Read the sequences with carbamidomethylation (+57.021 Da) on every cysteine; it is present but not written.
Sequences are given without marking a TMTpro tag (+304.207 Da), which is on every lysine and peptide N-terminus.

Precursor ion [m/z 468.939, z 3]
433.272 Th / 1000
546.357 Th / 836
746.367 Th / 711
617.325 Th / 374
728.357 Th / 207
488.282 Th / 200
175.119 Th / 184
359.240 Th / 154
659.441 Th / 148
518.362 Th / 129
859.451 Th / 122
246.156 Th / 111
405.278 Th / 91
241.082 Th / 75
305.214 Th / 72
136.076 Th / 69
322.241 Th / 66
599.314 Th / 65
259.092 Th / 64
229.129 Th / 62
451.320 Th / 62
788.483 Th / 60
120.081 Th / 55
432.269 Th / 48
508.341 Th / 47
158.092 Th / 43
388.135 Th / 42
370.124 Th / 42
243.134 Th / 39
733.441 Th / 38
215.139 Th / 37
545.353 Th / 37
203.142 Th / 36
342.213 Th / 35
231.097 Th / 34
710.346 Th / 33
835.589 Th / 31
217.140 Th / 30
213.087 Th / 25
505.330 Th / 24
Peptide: QLLEEELAR [0.99]
Modifications: only the fixed ones
Formula: C55[13C]7H106N14[15N]2O20
Backbone bonds with an ion: 8 of 8
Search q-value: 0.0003
Taxon: Rattus norvegicus
Residues the ladder does not order: none
Identified fragments:
y1-NH3: 158.092
y1: 175.119
internal LE-CO: 215.139
y2-NH3: 229.129
internal EE-CO: 231.097
internal EE-H2O: 241.082
internal LE: 243.134
y2: 246.156
internal EE: 259.092
whole tag: 305.214
y3-NH3: 342.213
y3: 359.240
internal EEE-H2O: 370.124
internal EEE: 388.135
a1: 405.278
b1: 433.272
y4: 488.282
a2: 518.362
b2: 546.357
y5-H2O: 599.314
y5: 617.325
b3: 659.441
y6-H2O: 728.357
y6: 746.367
b4: 788.483
y7: 859.451

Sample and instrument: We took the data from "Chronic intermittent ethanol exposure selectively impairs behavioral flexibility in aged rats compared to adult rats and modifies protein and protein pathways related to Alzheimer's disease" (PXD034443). The sample material stems from Rattus norvegicus. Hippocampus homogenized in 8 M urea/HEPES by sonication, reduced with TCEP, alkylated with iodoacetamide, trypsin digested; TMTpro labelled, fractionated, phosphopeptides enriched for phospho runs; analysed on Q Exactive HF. Sample conditions: material: hippocampus; time: aged (70 weeks old at start); tmt mix: ethanol gavage and water gavage rats; fraction: 15. The proteins had been digested by trypsin. Data acquired on Q Exactive HF.